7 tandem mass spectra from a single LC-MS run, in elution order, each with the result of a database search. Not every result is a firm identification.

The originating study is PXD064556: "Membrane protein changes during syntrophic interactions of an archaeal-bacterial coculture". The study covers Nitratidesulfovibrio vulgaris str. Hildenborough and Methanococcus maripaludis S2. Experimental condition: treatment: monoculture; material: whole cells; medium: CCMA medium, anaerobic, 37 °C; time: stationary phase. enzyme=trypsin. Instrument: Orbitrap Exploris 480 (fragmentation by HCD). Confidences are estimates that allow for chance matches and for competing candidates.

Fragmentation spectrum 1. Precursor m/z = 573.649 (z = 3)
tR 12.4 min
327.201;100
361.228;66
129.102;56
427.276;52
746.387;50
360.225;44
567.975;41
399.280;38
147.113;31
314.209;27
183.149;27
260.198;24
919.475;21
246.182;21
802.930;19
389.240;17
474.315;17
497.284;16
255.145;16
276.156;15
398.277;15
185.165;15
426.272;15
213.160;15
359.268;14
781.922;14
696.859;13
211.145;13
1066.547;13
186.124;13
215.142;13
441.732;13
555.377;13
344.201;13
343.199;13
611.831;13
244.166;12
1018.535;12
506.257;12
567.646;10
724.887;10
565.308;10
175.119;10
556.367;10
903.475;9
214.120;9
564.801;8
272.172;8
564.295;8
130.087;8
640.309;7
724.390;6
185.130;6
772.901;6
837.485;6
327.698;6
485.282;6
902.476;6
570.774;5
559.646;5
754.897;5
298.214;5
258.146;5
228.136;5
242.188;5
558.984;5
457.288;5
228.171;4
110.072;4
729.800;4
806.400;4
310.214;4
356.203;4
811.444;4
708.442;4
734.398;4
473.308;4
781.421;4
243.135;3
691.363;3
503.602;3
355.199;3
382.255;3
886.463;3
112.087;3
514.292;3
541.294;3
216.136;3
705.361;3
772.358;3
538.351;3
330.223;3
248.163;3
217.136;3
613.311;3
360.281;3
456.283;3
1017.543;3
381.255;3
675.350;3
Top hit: PIVLREENDRPQPR (99%)
Modified residues: none | Cleavages seen: 10 of 13 | Observed mass: 1717.925 Da
Annotated peaks: 112.087 -> imm R-NH3, 175.119 -> y(1), 183.149 -> a(2), 211.145 -> b(2), 255.145 -> y(2)-NH3, 272.172 -> y(2), 310.214 -> b(3), 441.732 -> y(7)++, 497.284 -> y(4), 503.602 -> y(12)+++, 506.257 -> y(8)++, 567.646 -> precursor-H2O+++, 567.975 -> precursor-NH3+++, 570.774 -> y(9)++, 611.831 -> b(10)++, 640.309 -> y(10)-NH3++, 696.859 -> y(11)-NH3++, 705.361 -> y(11)++, 708.442 -> b(6), 724.390 -> b(12)++, 724.887 -> b(12)++ isotope, 746.387 -> y(12)-NH3++, 754.897 -> y(12)++, 802.930 -> y(13)-NH3++, 811.444 -> y(13)++, 837.485 -> b(7), 1066.547 -> b(9)

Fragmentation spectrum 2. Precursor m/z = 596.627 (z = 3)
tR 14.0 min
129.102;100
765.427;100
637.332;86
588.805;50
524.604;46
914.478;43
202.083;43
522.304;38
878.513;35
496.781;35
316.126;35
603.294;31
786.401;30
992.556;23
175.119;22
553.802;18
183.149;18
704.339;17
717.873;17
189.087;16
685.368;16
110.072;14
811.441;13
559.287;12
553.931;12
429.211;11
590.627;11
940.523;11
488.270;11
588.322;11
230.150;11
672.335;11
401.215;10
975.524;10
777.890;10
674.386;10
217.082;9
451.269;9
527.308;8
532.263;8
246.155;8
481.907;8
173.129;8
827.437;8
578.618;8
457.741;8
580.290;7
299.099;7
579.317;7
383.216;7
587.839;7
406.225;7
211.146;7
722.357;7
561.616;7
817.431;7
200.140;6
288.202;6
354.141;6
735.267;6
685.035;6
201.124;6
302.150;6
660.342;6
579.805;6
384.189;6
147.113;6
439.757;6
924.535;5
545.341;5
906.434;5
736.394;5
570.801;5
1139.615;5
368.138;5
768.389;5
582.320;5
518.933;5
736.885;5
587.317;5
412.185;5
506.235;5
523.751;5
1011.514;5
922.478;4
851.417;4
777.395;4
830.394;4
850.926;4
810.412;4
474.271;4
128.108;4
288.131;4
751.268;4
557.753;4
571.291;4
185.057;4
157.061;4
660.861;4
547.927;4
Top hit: none found
Observed mass: 1786.859 Da

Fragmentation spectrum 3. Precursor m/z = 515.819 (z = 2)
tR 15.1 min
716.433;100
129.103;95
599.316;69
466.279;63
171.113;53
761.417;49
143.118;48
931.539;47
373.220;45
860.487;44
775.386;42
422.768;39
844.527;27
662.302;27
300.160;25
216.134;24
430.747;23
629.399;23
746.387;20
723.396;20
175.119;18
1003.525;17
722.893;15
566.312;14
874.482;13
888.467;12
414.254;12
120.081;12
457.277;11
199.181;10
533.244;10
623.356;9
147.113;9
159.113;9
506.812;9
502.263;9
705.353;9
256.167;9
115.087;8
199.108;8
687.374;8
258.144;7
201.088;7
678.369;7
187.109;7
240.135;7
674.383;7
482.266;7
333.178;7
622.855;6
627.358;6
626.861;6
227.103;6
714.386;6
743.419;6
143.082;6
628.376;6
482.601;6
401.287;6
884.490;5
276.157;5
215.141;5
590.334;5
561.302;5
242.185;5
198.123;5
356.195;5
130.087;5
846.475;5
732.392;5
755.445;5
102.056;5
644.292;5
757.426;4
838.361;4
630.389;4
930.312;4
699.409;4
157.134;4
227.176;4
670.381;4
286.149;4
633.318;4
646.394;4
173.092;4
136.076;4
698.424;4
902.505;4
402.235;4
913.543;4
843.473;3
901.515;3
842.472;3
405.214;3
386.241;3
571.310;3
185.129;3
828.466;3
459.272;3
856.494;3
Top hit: VSKSDILIR (99%)
Modified residues: none | Cleavages seen: 6 of 8 | Observed mass: 1029.623 Da
Annotated peaks: 159.113 -> a(2), 175.119 -> y(1), 187.109 -> b(2), 401.287 -> y(3), 402.235 -> b(4), 414.254 -> y(7)-NH3++, 422.768 -> y(7)++, 457.277 -> y(8)-H2O++, 466.279 -> y(8)++, 506.812 -> precursor-H2O++, 629.399 -> y(5), 698.424 -> y(6)-H2O, 699.409 -> y(6)-NH3, 716.433 -> y(6), 844.527 -> y(7), 913.543 -> y(8)-H2O

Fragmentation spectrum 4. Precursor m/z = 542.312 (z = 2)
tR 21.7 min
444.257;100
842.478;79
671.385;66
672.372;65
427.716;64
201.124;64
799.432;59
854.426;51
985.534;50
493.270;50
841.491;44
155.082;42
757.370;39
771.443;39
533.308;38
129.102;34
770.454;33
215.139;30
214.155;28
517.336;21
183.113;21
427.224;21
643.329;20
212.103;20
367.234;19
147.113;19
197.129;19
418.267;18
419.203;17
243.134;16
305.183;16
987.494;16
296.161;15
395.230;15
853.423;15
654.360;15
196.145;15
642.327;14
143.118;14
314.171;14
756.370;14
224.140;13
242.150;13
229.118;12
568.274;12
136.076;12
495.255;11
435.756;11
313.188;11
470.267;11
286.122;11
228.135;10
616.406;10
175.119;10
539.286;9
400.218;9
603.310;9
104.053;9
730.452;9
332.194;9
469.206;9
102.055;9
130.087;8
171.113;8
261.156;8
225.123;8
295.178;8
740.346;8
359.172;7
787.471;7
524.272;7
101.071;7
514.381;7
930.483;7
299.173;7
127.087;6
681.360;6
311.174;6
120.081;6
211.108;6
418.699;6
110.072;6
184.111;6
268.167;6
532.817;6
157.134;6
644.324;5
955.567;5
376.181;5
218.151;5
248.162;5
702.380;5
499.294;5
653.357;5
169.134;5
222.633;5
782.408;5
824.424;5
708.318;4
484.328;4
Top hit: QLAVQ(deam)VPTAR (90%)
Modified residues: deamidation on Q5 | Cleavages seen: 6 of 9 | Observed mass: 1082.609 Da
Annotated peaks: 101.071 -> a(1), 175.119 -> y(1), 214.155 -> a(2), 224.140 -> b(2)-H2O, 225.123 -> b(2)-NH3, 242.150 -> b(2), 295.178 -> b(3)-H2O, 296.161 -> b(3)-NH3, 313.188 -> b(3), 395.230 -> b(4)-NH3, 427.224 -> y(4)-NH3, 444.257 -> y(4), 524.272 -> b(5)-NH3, 533.308 -> precursor-H2O++, 654.360 -> y(6)-H2O, 672.372 -> y(6), 771.443 -> y(7), 842.478 -> y(8), 955.567 -> y(9)

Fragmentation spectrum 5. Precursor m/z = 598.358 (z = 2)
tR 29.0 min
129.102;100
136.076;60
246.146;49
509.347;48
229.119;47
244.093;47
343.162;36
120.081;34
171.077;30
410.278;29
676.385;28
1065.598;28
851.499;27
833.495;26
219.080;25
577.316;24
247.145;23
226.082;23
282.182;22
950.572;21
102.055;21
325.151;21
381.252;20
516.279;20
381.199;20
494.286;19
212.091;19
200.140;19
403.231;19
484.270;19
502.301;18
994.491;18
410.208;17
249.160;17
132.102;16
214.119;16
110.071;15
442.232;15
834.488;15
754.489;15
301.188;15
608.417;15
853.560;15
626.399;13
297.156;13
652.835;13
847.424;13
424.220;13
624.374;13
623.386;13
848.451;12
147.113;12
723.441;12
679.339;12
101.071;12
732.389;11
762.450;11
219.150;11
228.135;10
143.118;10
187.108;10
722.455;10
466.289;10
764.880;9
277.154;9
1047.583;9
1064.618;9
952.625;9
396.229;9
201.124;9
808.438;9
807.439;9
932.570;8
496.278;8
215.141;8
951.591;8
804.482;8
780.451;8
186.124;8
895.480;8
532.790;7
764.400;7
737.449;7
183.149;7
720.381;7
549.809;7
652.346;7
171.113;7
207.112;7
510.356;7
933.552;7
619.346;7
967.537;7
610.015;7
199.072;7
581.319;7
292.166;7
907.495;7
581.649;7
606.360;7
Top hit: ENVVKPLAVNI (99%)
Modified residues: none | Cleavages seen: 8 of 10 | Observed mass: 1194.701 Da
Annotated peaks: 102.055 -> a(1), 132.102 -> y(1), 226.082 -> b(2)-H2O, 228.135 -> y(2)-H2O, 229.119 -> y(2)-NH3, 244.093 -> b(2), 246.146 -> y(2), 277.154 -> b(5)-NH3++, 282.182 -> internal-PLA, 325.151 -> b(3)-H2O, 343.162 -> b(3), 381.252 -> internal-PLAV, 410.278 -> internal-KPLA, 424.220 -> b(4)-H2O, 442.232 -> b(4), 626.399 -> y(6), 737.449 -> y(7)-NH3, 754.489 -> y(7), 762.450 -> b(7)-H2O, 780.451 -> b(7), 833.495 -> b(8)-H2O, 834.488 -> b(8)-NH3, 851.499 -> b(8), 853.560 -> y(8), 932.570 -> b(9)-H2O, 933.552 -> b(9)-NH3, 950.572 -> b(9), 952.625 -> y(9), 1047.583 -> b(10)-NH3, 1064.618 -> b(10)

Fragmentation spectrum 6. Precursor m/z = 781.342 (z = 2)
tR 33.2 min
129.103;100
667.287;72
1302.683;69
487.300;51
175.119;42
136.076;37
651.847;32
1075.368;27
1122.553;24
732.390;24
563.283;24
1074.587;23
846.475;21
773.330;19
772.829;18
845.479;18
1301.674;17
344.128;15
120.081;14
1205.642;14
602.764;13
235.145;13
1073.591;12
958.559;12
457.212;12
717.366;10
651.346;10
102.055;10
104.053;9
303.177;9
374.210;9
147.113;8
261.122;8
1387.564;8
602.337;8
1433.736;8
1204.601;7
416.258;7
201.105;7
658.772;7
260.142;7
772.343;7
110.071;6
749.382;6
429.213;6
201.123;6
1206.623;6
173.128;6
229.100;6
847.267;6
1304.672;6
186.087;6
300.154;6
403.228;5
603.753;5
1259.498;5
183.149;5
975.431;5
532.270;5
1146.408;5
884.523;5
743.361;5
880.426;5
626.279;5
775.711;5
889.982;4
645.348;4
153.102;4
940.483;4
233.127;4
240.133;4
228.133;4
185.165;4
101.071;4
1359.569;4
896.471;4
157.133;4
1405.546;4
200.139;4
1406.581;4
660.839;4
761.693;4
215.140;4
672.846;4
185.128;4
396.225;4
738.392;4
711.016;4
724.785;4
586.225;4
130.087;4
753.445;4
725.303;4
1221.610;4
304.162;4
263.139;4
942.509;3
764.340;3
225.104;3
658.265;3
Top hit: unassigned
Observed mass: 1560.669 Da

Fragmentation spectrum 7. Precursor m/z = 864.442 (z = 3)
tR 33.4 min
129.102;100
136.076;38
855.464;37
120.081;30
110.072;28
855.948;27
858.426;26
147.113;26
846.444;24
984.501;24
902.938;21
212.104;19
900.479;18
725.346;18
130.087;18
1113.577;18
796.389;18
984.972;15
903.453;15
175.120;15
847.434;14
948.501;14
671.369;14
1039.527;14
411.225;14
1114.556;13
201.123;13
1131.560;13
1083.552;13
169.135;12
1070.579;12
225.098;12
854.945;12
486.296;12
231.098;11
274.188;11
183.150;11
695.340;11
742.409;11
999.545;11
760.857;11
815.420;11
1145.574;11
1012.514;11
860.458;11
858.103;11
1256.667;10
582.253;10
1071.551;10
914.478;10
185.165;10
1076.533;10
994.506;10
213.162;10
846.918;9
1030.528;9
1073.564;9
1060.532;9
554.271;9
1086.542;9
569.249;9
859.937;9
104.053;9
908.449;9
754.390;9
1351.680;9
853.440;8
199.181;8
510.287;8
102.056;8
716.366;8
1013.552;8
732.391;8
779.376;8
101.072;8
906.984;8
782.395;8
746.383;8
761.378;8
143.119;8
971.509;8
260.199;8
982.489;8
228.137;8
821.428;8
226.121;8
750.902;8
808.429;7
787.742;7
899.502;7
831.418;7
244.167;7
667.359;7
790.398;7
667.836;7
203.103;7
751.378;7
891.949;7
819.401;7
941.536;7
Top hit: TEVDHIIGFAHNDAAVNYIVTYK selected as M+1 (99%)
Modified residues: none | Cleavages seen: 16 of 22 | Observed mass: 2590.304 Da (M+1 peak)
Annotated peaks: 102.056 -> imm E, 110.072 -> imm H, 120.081 -> imm F, 129.102 -> y(1)-H2O, 130.087 -> y(1)-NH3, 136.076 -> imm Y, 147.113 -> y(1), 203.103 -> a(2), 231.098 -> b(2), 411.225 -> y(3), 510.287 -> y(4), 582.253 -> b(5), 667.836 -> b(12)++, 695.340 -> b(6), 725.346 -> b(13)++, 754.390 -> y(13)++, 760.857 -> b(14)++, 790.398 -> b(7)-H2O, 796.389 -> b(15)++, 808.429 -> b(7), 847.434 -> b(8)-H2O, 858.103 -> precursor-H2O+++, 858.426 -> precursor-NH3+++, 891.949 -> y(16)++, 900.479 -> y(7), 902.938 -> b(17)++, 948.501 -> y(17)++, 994.506 -> b(9)-H2O, 999.545 -> y(8), 1012.514 -> b(9), 1070.579 -> y(9), 1073.564 -> y(19)++, 1083.552 -> b(10), 1256.667 -> y(11)